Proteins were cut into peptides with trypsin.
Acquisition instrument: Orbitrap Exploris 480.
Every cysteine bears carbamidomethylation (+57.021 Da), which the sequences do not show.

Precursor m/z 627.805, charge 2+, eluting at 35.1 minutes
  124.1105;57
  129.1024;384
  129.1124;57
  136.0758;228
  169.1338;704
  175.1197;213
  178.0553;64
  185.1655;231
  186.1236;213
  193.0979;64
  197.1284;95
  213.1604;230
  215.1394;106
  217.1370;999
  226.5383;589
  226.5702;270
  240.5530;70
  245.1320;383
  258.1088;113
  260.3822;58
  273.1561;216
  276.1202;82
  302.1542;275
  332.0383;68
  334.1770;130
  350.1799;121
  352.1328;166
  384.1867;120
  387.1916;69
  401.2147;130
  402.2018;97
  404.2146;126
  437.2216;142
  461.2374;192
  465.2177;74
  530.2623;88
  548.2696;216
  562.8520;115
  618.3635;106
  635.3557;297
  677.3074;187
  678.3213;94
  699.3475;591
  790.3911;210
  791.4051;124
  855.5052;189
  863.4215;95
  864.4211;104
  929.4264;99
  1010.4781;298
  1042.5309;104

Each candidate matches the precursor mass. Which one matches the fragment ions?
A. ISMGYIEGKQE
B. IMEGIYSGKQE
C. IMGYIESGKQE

C.

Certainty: confident
Labelled peaks: y2+ = 276.1202 | y3+ = 404.2146 | y4+ = 461.2374 | y5+ = 548.2696 | y6+ = 677.3074 | y7+ = 790.3911 | y9+ = 1010.4781 | b2+ = 245.1320 | b3+ = 302.1542 | b4+ = 465.2177 | y2-H2O+ = 258.1088 | y3-NH3+ = 387.1916 | y5-H2O+ = 530.2623 | a2+ = 217.1370 | a4+ = 437.2216 | internal SGK = 273.1561 | internal GYI = 334.1770 | internal MGY = 352.1328 | internal SGKQ = 401.2147 | internal ESGK = 402.2018 | Y immonium = 136.0758